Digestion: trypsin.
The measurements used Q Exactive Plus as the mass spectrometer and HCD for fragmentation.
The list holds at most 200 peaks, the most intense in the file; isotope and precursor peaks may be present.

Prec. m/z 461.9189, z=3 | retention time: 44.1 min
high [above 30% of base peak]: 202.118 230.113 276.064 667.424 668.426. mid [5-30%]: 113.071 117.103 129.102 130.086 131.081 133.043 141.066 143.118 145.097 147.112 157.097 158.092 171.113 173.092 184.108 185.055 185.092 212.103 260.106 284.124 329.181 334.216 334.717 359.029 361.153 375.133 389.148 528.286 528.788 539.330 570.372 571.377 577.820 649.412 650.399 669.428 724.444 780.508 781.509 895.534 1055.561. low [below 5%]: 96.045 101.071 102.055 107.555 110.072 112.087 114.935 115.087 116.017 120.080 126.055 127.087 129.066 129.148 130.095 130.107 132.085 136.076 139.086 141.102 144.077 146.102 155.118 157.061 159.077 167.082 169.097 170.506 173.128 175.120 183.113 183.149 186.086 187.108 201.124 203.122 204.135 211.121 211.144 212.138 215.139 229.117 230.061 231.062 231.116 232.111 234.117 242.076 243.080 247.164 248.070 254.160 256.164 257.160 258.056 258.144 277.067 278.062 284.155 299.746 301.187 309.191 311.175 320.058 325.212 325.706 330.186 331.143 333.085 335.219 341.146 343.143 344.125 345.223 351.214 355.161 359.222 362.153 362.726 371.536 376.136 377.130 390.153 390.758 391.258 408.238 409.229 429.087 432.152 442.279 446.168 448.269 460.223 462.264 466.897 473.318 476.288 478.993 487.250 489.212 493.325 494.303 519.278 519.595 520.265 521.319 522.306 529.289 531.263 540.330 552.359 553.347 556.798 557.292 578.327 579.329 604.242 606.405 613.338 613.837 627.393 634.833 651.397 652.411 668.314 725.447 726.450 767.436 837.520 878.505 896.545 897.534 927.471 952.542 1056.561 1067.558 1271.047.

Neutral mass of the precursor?
Result 1382.735 Da; calc: (m/z − 1.00728) × 3.

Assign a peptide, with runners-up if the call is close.
[Carbamidomethyl]-TAVC[Carbamidomethyl]DIPPRGLK, strong

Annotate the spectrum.
112.09: imm R-NH3, 129.10: y1-H2O+, 130.09: y1-NH3+, 131.08: a1+, 132.09: a1+ isotope, 133.04: imm C(cam), 143.12: internal-AV-CO, 147.11: y1+, 159.08: b1+, 171.11: internal-AV, 183.15: internal-IP-CO, 201.12: internal-DI-CO, 202.12: a2+, 203.12: a2+ isotope, 211.14: internal-IP, 212.10: b2-H2O+, 229.12: internal-DI, 230.11: b2+, 231.12: b2+ isotope, 232.11: internal-VC[Carbamidomethyl]-CO, 248.07: internal-C[Carbamidomethyl]D-CO, 254.16: internal-PR, 260.11: internal-VC[Carbamidomethyl], 276.06: internal-C[Carbamidomethyl]D, 277.07: internal-C[Carbamidomethyl]D isotope, 301.19: a3+, 311.18: b3-H2O+, 325.71: y6-NH3++, 329.18: b3+, 330.19: b3+ isotope, 331.14: internal-AVC[Carbamidomethyl], 334.22: y6++, 334.72: y6++ isotope, 335.22: y6++ 2nd isotope, 351.21: internal-PPR, 375.13: internal-VC[Carbamidomethyl]D, 376.14: internal-VC[Carbamidomethyl]D isotope, 389.15: internal-C[Carbamidomethyl]DI, 390.15: internal-C[Carbamidomethyl]DI isotope, 390.76: y7++, 391.26: y7++ isotope, 408.24: internal-PPRG, 409.23: y11+++, 446.17: internal-AVC[Carbamidomethyl]D, 448.27: y8++, 473.32: y4+, 489.21: b4+, 519.28: y9-H2O++, 521.32: internal-PPRGL, 528.29: y9++, 528.79: y9++ isotope, 529.29: y9++ 2nd isotope, 553.35: y5-NH3+, 570.37: y5+, 571.38: y5+ isotope, 577.82: y10++, 578.33: y10++ isotope, 604.24: b5+, 613.34: y11++, 613.84: y11++ isotope, 650.40: y6-NH3+, 651.40: y6-NH3+ isotope, 667.42: y6+, 668.43: y6+ isotope, 669.43: y6+ 2nd isotope, 780.51: y7+, 781.51: y7+ isotope, 878.51: y8-NH3+, 895.53: y8+, 896.55: y8+ isotope, 1055.56: y9+, 1056.56: y9+ isotope